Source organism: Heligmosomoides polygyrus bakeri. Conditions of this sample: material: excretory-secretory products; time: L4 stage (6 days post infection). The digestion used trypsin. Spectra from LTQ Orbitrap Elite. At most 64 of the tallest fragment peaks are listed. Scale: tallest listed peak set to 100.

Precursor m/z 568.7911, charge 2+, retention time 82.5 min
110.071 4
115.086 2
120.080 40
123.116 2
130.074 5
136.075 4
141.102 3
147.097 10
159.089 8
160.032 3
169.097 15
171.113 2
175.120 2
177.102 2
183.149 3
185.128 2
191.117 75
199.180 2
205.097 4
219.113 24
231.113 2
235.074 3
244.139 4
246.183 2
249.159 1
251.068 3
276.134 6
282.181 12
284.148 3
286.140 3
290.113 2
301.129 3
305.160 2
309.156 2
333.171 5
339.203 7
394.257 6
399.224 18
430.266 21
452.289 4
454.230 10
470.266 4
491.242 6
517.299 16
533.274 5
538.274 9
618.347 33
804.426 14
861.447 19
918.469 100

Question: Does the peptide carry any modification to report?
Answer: Nope.

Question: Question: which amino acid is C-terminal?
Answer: K, lysine.

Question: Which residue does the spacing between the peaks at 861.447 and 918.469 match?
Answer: The two peaks differ by 57.022; this matches glycine (G), residue mass 57.021.

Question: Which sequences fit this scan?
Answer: AFGGWTSPSVK
Certainty: 99%

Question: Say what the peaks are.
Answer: [(120.08, "immonium F"), (177.10, "FG-CO internal"), (191.12, "a(2)"), (205.10, "FG internal"), (219.11, "b(2)"), (246.18, "y(2)"), (276.13, "b(3)"), (286.14, "TSP internal"), (301.13, "GGW internal"), (430.27, "y(4)"), (517.30, "y(5)"), (533.27, "y(10)^2+"), (618.35, "y(6)"), (804.43, "y(7)"), (861.45, "y(8)"), (918.47, "y(9)")]

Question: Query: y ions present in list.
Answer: y2, y4, y5, y6, y7, y8, y9 and y10.

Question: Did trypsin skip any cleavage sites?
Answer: Count: 0.